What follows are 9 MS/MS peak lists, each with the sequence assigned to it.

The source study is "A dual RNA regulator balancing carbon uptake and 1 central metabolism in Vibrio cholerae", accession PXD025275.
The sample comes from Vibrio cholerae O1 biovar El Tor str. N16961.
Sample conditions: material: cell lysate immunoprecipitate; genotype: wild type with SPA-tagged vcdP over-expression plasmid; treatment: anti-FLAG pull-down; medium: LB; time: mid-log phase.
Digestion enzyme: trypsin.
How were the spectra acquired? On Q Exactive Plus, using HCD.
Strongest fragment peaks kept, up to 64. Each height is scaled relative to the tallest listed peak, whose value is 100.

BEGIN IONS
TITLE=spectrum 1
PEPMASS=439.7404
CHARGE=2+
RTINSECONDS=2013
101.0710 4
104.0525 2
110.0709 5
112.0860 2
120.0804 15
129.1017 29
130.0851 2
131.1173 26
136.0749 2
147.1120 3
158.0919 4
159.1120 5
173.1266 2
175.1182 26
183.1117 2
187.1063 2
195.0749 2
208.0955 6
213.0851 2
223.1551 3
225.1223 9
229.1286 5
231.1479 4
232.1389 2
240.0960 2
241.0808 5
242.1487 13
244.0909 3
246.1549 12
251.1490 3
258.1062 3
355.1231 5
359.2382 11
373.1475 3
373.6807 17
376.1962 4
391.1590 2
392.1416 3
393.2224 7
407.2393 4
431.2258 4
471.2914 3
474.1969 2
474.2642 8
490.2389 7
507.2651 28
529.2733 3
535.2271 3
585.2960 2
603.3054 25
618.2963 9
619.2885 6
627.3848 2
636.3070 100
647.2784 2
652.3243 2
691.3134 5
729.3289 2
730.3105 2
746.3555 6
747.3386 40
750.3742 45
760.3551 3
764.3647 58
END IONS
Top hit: KFEDIAR
Estimated probability: 99%
Annotated peaks: 175.1182 y1, 246.1549 y2, 359.2382 y3, 474.2642 y4, 603.3054 y5, 750.3742 y6, 158.0919 y1-NH3, 229.1286 y2-NH3, 585.2960 y5-H2O, 431.2258 parent-NH3++, 392.1416 int(FED), 112.0860 imm(R-NH3), 120.0804 imm(F)

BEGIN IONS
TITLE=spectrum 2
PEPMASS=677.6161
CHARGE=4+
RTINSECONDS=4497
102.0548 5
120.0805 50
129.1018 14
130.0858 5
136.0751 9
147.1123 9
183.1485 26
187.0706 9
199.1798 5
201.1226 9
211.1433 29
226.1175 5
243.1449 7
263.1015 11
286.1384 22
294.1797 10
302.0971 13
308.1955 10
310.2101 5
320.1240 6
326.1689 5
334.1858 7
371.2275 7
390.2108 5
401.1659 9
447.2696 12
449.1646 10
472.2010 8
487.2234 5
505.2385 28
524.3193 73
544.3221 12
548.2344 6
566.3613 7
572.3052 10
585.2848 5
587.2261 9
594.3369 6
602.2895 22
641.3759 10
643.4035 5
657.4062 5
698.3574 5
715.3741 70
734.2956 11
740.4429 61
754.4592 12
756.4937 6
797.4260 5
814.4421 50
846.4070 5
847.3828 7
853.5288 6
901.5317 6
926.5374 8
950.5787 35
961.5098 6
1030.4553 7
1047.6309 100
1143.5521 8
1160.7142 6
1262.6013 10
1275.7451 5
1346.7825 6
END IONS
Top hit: NKFDPLVFDGEVADIPPIPVHIFK
Estimated probability: 99%
Annotated peaks: 147.1123 y1, 294.1797 y2, 544.3221 y4, 740.4429 y6, 853.5288 y7, 950.5787 y8, 1047.6309 y9, 524.3193 y9++, 1160.7142 y10, 1275.7451 y11, 1346.7825 y12, 243.1449 b2, 390.2108 b3, 505.2385 b4, 602.2895 b5, 715.3741 b6, 814.4421 b7, 961.5098 b8, 1262.6013 b11, 129.1018 y1-H2O, 130.0858 y1-NH3, 226.1175 b2-NH3, 487.2234 b4-H2O, 183.1485 int(PL-CO), 187.0706 int(GE), 211.1433 int(PL), 263.1015 int(FD), 286.1384 int(GEV), 302.0971 int(DGE), 308.1955 int(IPP), 310.2101 int(PLV), 320.1240 int(FDG), 326.1689 int(DPL), 334.1858 int(PVH), 401.1659 int(DGEV), 447.2696 int(IPVH), 449.1646 int(FDGE), 572.3052 int(PLVFD), 594.3369 int(PVHIF), 641.3759 int(PPIPVH), 657.4062 int(PIPVHI), 102.0548 imm(E), 120.0805 imm(F)

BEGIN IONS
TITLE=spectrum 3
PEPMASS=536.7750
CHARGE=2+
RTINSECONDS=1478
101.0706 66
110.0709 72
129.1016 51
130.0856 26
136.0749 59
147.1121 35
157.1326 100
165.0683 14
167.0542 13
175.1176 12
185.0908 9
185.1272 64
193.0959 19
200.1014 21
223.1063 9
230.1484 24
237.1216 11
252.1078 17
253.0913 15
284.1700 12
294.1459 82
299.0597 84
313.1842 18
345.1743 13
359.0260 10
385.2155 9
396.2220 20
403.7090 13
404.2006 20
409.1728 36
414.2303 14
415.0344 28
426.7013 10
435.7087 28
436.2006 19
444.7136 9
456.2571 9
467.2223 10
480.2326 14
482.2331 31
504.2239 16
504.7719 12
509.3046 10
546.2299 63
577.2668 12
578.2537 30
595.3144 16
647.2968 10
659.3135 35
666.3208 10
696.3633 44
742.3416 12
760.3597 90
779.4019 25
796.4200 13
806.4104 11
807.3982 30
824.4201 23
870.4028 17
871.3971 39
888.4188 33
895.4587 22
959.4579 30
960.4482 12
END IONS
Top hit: LAQTIHDM[+15.9949]K
Estimated probability: 99%
Annotated peaks: 147.1121 y1, 294.1459 y2, 409.1728 y3, 546.2299 y4, 659.3135 y5, 760.3597 y6, 888.4188 y7, 444.7136 y7++, 959.4579 y8, 480.2326 y8++, 185.1272 b2, 313.1842 b3, 414.2303 b4, 779.4019 b7, 129.1016 y1-H2O, 130.0856 y1-NH3, 230.1484 y2-CH4SO, 345.1743 y3-CH4SO, 482.2331 y4-CH4SO, 595.3144 y5-CH4SO, 696.3633 y6-CH4SO, 824.4201 y7-CH4SO, 870.4028 y7-H2O, 871.3971 y7-NH3, 435.7087 y7-H2O++, 436.2006 y7-NH3++, 895.4587 y8-CH4SO, 396.2220 b4-H2O, 509.3046 b5-H2O, 157.1326 a2, 504.7719 parent-CH4SO++, 200.1014 int(AQ), 253.0913 int(HD), 467.2223 int(TIHD), 101.0706 imm(Q), 110.0709 imm(H)

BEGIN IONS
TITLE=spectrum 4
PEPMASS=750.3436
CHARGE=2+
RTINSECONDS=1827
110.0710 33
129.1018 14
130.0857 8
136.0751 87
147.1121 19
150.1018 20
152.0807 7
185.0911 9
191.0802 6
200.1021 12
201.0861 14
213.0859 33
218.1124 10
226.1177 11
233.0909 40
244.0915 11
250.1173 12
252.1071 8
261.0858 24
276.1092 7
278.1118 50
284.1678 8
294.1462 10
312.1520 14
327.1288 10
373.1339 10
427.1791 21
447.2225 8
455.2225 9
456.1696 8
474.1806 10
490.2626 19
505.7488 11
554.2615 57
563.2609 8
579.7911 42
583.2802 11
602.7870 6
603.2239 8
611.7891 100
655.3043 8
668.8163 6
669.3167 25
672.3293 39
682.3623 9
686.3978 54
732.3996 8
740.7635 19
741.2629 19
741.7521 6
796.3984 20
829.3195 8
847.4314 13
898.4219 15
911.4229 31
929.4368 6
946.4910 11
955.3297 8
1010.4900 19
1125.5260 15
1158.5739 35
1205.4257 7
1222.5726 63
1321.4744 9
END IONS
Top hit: YNPDVDNKPYM[+15.9949]K
Estimated probability: 99%
Annotated peaks: 147.1121 y1, 294.1462 y2, 554.2615 y4, 682.3623 y5, 796.3984 y6, 911.4229 y7, 1010.4900 y8, 505.7488 y8++, 1125.5260 y9, 563.2609 y9++, 1222.5726 y10, 611.7891 y10++, 668.8163 y11++, 278.1118 b2, 129.1018 y1-H2O, 130.0857 y1-NH3, 490.2626 y4-CH4SO, 732.3996 y6-CH4SO, 847.4314 y7-CH4SO, 946.4910 y8-CH4SO, 1158.5739 y10-CH4SO, 579.7911 y10-CH4SO++, 602.7870 y10-H2O++, 261.0858 b2-NH3, 250.1173 a2, 185.0911 int(PD-CO), 213.0859 int(PD), 312.1520 int(PDV), 327.1288 int(NPD), 427.1791 int(PDVD), 455.2225 int(DNKP), 669.3167 int(PDVDNK), 136.0751 imm(Y)

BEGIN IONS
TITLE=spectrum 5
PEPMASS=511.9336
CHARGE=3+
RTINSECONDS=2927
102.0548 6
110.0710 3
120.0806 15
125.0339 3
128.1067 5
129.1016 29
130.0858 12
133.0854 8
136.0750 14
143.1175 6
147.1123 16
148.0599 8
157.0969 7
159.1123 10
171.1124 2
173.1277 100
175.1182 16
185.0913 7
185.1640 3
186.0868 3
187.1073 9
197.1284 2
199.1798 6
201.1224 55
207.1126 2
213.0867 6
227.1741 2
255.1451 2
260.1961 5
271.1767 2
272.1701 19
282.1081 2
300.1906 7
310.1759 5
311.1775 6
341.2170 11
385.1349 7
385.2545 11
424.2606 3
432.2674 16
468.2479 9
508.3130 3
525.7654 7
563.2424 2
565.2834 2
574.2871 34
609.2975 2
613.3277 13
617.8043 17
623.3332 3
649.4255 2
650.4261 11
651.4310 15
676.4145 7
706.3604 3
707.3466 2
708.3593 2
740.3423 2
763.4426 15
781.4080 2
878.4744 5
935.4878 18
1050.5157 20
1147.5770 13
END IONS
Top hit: SLVSPDGDSYKLPR
Estimated probability: 99%
Annotated peaks: 175.1182 y1, 272.1701 y2, 385.2545 y3, 676.4145 y5, 763.4426 y6, 878.4744 y7, 935.4878 y8, 468.2479 y8++, 1050.5157 y9, 525.7654 y9++, 1147.5770 y10, 574.2871 y10++, 617.8043 y11++, 201.1224 b2, 300.1906 b3, 255.1451 y2-NH3, 565.2834 y10-H2O++, 173.1277 a2, 157.0969 int(SP-CO), 159.1123 int(VS-CO), 185.0913 int(SP), 187.1073 int(VS), 213.0867 int(PD), 385.1349 int(PDGD), 136.0750 imm(Y)

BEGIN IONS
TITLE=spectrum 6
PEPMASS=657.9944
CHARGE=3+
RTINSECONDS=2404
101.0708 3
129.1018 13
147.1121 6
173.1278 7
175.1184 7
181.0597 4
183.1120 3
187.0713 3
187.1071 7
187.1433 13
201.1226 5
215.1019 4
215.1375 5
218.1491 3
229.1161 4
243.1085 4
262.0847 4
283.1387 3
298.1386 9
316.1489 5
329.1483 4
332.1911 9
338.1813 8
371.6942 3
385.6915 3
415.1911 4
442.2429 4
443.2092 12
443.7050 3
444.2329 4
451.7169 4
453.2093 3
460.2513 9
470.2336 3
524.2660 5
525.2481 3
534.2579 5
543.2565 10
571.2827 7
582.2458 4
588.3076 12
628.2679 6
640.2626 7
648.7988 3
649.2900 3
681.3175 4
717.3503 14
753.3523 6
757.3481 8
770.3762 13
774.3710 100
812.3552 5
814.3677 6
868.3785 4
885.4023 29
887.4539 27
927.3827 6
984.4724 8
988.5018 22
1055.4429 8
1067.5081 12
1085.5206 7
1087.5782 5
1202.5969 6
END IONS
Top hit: DGKNQNIDVTLGEQQNAK
Estimated probability: 99%
Annotated peaks: 147.1121 y1, 218.1491 y2, 332.1911 y3, 460.2513 y4, 588.3076 y5, 717.3503 y6, 774.3710 y7, 887.4539 y8, 444.2329 y8++, 988.5018 y9, 1087.5782 y10, 1202.5969 y11, 415.1911 b4, 329.1483 b6++, 770.3762 b7, 385.6915 b7++, 885.4023 b8, 443.2092 b8++, 984.4724 b9, 1085.5206 b10, 129.1018 y1-H2O, 201.1226 y2-NH3, 571.2827 y5-NH3, 757.3481 y7-NH3, 283.1387 b3-H2O, 640.2626 b6-NH3, 753.3523 b7-NH3, 868.3785 b8-NH3, 1067.5081 b10-H2O, 534.2579 b10-H2O++, 187.0713 int(GE), 187.1071 int(DV-CO), 187.1433 int(TL-CO), 215.1019 int(DV), 215.1375 int(TL), 229.1161 int(ID), 243.1085 int(NQ), 298.1386 int(DVT-H2O), 316.1489 int(DVT), 470.2336 int(NQNI), 101.0708 imm(Q)

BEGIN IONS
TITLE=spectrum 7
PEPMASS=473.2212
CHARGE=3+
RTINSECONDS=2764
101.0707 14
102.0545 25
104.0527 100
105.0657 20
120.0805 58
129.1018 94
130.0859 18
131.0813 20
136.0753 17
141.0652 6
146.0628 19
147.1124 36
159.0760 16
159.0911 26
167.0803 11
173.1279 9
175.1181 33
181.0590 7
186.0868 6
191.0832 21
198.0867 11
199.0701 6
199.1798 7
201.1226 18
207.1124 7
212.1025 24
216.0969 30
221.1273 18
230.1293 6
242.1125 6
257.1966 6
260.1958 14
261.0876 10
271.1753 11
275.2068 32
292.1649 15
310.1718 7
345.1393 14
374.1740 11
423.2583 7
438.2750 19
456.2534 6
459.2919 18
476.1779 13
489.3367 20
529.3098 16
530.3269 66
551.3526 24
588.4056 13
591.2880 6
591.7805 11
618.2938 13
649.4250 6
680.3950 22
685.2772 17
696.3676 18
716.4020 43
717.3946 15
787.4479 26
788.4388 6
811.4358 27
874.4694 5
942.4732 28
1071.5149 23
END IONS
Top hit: MSQEMMELYKK
Estimated probability: 99%
Annotated peaks: 147.1124 y1, 275.2068 y2, 551.3526 y4, 680.3950 y5, 811.4358 y6, 942.4732 y7, 1071.5149 y8, 476.1779 b4, 129.1018 y1-H2O, 130.0859 y1-NH3, 257.1966 y2-H2O, 591.2880 y9-H2O++, 591.7805 y9-NH3++, 191.0832 a2, 345.1393 int(SQE), 374.1740 int(MEL), 101.0707 imm(Q), 102.0545 imm(E), 104.0527 imm(M), 136.0753 imm(Y)

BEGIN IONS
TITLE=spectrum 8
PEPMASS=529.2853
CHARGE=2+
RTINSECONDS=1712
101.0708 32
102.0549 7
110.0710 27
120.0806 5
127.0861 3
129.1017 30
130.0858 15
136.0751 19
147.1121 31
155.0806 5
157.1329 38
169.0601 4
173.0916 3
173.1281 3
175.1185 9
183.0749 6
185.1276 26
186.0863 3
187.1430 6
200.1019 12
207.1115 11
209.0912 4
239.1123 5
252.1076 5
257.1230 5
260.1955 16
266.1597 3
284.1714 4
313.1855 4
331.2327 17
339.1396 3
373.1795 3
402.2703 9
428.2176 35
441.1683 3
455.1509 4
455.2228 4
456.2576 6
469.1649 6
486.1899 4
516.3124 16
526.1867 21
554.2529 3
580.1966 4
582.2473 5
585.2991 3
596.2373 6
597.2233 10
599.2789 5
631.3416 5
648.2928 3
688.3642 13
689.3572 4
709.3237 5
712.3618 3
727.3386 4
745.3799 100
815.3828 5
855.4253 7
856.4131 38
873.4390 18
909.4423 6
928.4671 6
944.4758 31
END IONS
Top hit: IAQGGDNAALK
Estimated probability: 99%
Annotated peaks: 147.1121 y1, 260.1955 y2, 331.2327 y3, 402.2703 y4, 516.3124 y5, 631.3416 y6, 688.3642 y7, 745.3799 y8, 873.4390 y9, 944.4758 y10, 185.1276 b2, 313.1855 b3, 727.3386 b8, 129.1017 y1-H2O, 130.0858 y1-NH3, 855.4253 y9-H2O, 856.4131 y9-NH3, 428.2176 y9-H2O++, 709.3237 b8-H2O, 157.1329 a2, 186.0863 int(QG), 200.1019 int(AQ), 257.1230 int(AQG), 101.0708 imm(Q)

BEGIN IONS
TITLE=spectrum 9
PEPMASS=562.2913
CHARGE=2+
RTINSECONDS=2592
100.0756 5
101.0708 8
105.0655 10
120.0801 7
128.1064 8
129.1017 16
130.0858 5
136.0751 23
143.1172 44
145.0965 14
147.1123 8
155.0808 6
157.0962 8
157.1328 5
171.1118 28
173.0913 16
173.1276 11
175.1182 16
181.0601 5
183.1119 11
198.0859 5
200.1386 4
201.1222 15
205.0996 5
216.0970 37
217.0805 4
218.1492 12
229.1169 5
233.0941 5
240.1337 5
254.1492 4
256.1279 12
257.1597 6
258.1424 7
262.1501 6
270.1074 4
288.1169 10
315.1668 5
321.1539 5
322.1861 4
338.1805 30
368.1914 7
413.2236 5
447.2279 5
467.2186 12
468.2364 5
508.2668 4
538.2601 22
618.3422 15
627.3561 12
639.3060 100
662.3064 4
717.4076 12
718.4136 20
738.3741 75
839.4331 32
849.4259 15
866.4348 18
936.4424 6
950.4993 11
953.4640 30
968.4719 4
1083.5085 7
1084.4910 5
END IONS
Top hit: GLSQVTAEYR
Estimated probability: 99%
Annotated peaks: 175.1182 y1, 338.1805 y2, 467.2186 y3, 538.2601 y4, 639.3060 y5, 738.3741 y6, 866.4348 y7, 953.4640 y8, 171.1118 b2, 258.1424 b3, 321.1539 y2-NH3, 936.4424 y8-NH3, 240.1337 b3-H2O, 368.1914 b4-H2O, 143.1172 a2, 145.0965 int(TA-CO), 155.0808 int(TA-H2O), 173.0913 int(TA), 173.1276 int(LS-CO), 183.1119 int(LS-H2O), 198.0859 int(SQ-H2O), 201.1222 int(LS), 216.0970 int(SQ), 315.1668 int(SQV), 101.0708 imm(Q), 136.0751 imm(Y)